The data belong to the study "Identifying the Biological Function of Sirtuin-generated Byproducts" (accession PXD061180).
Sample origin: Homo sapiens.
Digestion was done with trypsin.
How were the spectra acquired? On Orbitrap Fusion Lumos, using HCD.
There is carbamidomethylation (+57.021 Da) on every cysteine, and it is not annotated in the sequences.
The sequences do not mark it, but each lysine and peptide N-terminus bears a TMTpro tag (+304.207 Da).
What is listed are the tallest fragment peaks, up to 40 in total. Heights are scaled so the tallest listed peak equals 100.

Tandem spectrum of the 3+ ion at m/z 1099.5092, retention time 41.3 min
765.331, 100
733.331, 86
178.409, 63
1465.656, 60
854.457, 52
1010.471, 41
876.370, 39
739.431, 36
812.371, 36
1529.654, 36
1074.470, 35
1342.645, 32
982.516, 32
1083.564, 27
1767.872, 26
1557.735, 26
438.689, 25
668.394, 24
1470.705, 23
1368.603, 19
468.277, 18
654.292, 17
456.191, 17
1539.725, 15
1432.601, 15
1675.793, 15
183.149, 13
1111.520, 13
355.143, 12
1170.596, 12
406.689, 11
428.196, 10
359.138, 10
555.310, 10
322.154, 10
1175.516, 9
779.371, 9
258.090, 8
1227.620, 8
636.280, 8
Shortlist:
* YSLADQTSGDQSPLPPCTPTPPCAEM(+15.99)R	0.99
PTMs: oxidation on M26; Chemical formula: C132[13C]7H219N35[15N]2O49S3; Share of listed intensity explained: 90%; Cleavages seen: 18 of 26; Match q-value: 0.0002; Protein's organism: Homo sapiens; Residues the ladder does not order: P13-L14, P16-C17, P19-T20, P21-E25, M26-R27
What each peak is:
765.331, 100 <y13^2>
733.331, 86 <y13-CH4SO^2>
178.409, 63 <n/a>
1465.656, 60 <y13-CH4SO>
854.457, 52 <b5>
1010.471, 41 <y9-CH4SO>
876.370, 39 <y7>
739.431, 36 <b4>
812.371, 36 <y7-CH4SO>
1529.654, 36 <y13>
1074.470, 35 <y9>
1342.645, 32 <b10>
982.516, 32 <b6>
1083.564, 27 <b7>
1767.872, 26 <b14>
1557.735, 26 <b12>
438.689, 25 <y7^2>
668.394, 24 <b3>
1470.705, 23 <b11>
1368.603, 19 <y12-CH4SO>
468.277, 18 <b1>
654.292, 17 <internal-PPCTPT>
456.191, 17 <internal-PPCT>
1539.725, 15 <b12-H2O>
1432.601, 15 <y12>
1675.793, 15 <y15-CH4SO>
183.149, 13 <n/a>
1111.520, 13 <y10-CH4SO>
355.143, 12 <internal-PPC>
1170.596, 12 <b8>
406.689, 11 <y7-CH4SO^2>
428.196, 10 <n/a>
359.138, 10 <internal-PCT>
555.310, 10 <b2>
322.154, 10 <y2>
1175.516, 9 <y10>
779.371, 9 <n/a>
258.090, 8 <internal-PC>
1227.620, 8 <b9>
636.280, 8 <n/a>